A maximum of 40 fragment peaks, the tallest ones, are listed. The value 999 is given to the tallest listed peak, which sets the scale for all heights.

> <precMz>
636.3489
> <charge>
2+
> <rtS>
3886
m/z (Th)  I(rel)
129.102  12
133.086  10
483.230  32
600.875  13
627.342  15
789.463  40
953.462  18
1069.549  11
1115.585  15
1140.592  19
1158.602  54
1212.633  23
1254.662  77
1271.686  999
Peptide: RPNDSRMLVAL (probable, 90%)
Modifications: none | Monoisotopic mass: 1270.6816 Da | Precursor mass error: +1.3 ppm | Cleavages seen: 4 of 10 | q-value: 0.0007 | Source protein: Cell division cycle protein 23 homolog (CDC23, Q9UJX2) | Residues: 429-439 | Species: Homo sapiens | Measured neutral mass: 1270.683 Da | Stretches of unproven order: P2-D4, S5-V9
Peaks accounted for:
b4 483.23
precursor-H2O(2+) 627.34
y7 789.46
b8-NH3 953.46
b9 1069.55
y10 1115.59
b10 1140.59
precursor 1271.69

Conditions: Sample species: Homo sapiens. Sample conditions: material: lung tumor tissue; clinical group: non-small cell lung carcinoma; extract: MHC class I immunoprecipitation (W6/32), eluted peptides. Protease treatment was omitted before the peptides were measured. MS/MS acquired on orbitrap.